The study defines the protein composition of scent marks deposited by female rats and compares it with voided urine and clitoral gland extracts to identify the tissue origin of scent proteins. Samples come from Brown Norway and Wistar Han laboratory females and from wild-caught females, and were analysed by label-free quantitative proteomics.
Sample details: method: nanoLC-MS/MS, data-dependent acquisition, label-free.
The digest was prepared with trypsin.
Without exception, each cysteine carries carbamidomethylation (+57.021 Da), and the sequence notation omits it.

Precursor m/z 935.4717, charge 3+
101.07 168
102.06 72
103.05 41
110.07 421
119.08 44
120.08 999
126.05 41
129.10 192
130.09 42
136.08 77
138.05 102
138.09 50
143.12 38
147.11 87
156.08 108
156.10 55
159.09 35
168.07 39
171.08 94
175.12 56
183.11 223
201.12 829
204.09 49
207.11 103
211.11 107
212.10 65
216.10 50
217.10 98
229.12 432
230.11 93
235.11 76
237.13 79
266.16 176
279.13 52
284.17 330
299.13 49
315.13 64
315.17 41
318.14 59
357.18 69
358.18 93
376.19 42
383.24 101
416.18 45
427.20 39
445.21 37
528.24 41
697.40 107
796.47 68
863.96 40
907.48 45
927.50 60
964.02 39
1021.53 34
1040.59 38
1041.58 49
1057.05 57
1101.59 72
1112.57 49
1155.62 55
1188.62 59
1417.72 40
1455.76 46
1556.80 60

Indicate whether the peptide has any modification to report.
None.

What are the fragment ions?
imm(F) 120.08 | a2 201.12 | b2 229.12 | imm(H) 110.07 | y2 284.17 | y1-H2O 129.10 | y2-H2O 266.16 | imm(Q) 101.07 | b2-H2O 211.11 | y6 697.40 | int. FS-CO 207.11 | y3 383.24 | int. FS-H2O 217.10 | int. TQ 230.11 | b3-H2O 358.18 | y1 147.11 | int. VH 237.13 | int. FS 235.11 | a1 102.06 | y7 796.47 | int. TQ-H2O 212.10 | int. QAD 315.13 | y14 1556.80 | y8 927.50 | y20^2 1057.05 | y10 1155.62 | int. SQ 216.10 | y21-NH3^2 1112.57 | y13 1455.76 | y17^2 907.48 | int. TQAD 416.18 | b3 376.19 | y1-NH3 130.09 | int. VSQ 315.17 | y16^2 863.96 | y18^2 964.02 | y9 1040.59 | b4-H2O 445.21 | y19^2 1021.53

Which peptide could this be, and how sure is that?
EVFSTQADLSGITGDKDLMVSQVVHK [99%]